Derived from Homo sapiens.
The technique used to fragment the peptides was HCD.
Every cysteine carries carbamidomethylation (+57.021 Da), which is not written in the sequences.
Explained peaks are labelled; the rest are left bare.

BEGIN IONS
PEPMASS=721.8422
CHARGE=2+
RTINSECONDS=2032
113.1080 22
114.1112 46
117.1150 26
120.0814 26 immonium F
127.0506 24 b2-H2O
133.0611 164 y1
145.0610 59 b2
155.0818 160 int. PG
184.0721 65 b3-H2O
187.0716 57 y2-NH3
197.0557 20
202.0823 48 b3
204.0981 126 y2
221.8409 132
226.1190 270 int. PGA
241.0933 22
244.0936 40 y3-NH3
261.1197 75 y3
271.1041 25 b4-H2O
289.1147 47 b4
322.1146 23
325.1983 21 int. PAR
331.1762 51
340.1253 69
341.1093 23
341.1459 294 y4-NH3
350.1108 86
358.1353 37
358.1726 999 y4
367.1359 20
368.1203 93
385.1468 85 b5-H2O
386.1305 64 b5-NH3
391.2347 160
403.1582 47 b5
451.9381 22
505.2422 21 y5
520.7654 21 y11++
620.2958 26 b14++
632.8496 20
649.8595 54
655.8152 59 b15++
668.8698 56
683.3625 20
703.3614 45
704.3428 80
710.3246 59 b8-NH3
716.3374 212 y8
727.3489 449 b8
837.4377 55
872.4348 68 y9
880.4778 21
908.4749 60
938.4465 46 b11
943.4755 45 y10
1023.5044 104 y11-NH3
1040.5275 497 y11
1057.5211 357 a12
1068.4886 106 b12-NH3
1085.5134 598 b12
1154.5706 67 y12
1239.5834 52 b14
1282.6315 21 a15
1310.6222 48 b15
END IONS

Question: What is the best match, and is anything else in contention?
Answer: GSGSNPARPGGFPGAN
Match confidence: 99%

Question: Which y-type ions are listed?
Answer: y1, y2, y3, y4, y5, y8, y9, y10, y11 and y12.

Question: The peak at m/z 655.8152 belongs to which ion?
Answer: Assignment for m/z 655.8152: b15++, i.e. the first 15 residues (GSGSNPARPGGFPGA), charge 2+.

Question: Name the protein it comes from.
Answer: RNA-binding protein Musashi homolog 2 (MSI2, Q96DH6), residues 262 to 277.